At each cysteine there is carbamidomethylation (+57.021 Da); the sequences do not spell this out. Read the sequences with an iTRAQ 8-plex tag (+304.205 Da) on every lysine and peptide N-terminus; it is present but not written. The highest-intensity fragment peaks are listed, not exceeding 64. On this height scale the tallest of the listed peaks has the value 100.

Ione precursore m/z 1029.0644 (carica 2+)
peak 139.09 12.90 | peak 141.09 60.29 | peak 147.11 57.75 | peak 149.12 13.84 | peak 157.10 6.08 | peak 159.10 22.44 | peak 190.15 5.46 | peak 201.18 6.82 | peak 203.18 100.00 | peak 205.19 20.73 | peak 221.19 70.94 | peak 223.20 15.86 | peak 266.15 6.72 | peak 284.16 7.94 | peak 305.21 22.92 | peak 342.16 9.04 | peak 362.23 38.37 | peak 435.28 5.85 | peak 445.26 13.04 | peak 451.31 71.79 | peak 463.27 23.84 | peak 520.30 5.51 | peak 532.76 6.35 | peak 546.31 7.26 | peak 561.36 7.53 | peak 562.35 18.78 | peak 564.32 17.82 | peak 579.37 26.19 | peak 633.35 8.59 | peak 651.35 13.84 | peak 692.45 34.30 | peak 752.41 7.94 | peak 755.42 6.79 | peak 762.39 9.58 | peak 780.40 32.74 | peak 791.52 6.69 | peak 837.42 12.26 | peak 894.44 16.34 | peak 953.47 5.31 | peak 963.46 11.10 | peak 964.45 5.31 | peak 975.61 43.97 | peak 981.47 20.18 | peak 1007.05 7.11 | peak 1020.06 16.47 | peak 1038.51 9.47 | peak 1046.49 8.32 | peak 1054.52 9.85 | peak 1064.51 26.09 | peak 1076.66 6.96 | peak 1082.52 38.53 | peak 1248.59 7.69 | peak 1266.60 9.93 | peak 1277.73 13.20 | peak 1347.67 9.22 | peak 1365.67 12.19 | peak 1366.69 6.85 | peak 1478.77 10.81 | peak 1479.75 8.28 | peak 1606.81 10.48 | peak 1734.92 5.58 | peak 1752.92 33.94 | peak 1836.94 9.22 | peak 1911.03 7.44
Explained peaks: y1 +K (451.31), y2 +Q (579.37), y3 +L (692.45), y4 +V (791.52), y6 +PS (975.61), y7 +T (1076.66), y10 +GGS (1277.73), b1 +G (362.23), b2 +T (463.27), b3 +T (564.32), b4 +S (651.35), b5 +E (780.40), b6 +G (837.42), b7 +G (894.44), b8 +S (981.47), b9 +T (1082.52), b11 +PS (1266.60), b12 +V (1365.67), b13 +L (1478.77), b14 +Q (1606.81), y2-H2O (561.36), y2-NH3 (562.35), b2-H2O (445.26), b3-H2O (546.31), b4-H2O (633.35), b5-H2O (762.39), b8-H2O (963.46), b9-H2O (1064.51), b11-H2O (1248.59), b12-H2O (1347.67), a2 (435.28), a5 (752.41), a8 (953.47), a9 (1054.52), parent-H2O(2+) (1020.06), int. PSV-H2O (266.15), int. PSV (284.16)
Proposed peptide: GTTSEGGSTPSVLQK, very strong, 99%
PTMs: only the fixed ones
Elemental formula: C73[13C]14H149N23[15N]2O31
Theoretical neutral mass: 2056.1262 Da
Precursor error: -5.8 ppm
Explained intensity: 54%
Cleavages seen: 13 of 14
Observed mass: 2056.114 Da
Specificity: one end was not made by the enzyme
Order taken from the database: P10-S11

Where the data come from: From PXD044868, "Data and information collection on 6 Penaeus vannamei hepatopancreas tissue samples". Sample: Penaeus vannamei. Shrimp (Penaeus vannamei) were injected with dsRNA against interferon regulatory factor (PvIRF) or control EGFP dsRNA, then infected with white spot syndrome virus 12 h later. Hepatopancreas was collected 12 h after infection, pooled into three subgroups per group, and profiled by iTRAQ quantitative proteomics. The sample: material: hepatopancreas; treatment: white spot syndrome virus infection; time: 12 h post infection. The proteins underwent trypsin digestion. Spectrometer: Q Exactive HF.